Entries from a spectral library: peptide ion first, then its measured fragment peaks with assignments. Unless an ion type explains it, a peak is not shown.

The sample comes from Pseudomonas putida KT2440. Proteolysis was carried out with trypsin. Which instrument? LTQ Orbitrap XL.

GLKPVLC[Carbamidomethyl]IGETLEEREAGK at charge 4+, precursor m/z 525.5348
187.071 73 int. GE
197.128 29 int. PV
204.134 75 y2
288.117 63 int. GET
310.213 29 int. PVL
438.306 66 int. LKPV
466.241 29 y8 2+
495.327 293 b5
516.768 279 y9 2+
581.286 63 y10 2+
600.793 29 y11-H2O 2+
608.410 397 b6
609.799 999 y11 2+
666.340 277 y12 2+
689.357 163 y6
746.360 66 y13 2+
768.442 202 b7
818.399 259 y7
931.483 104 y8
1032.530 113 y9
1218.578 109 y11
Estimated probability: 0.99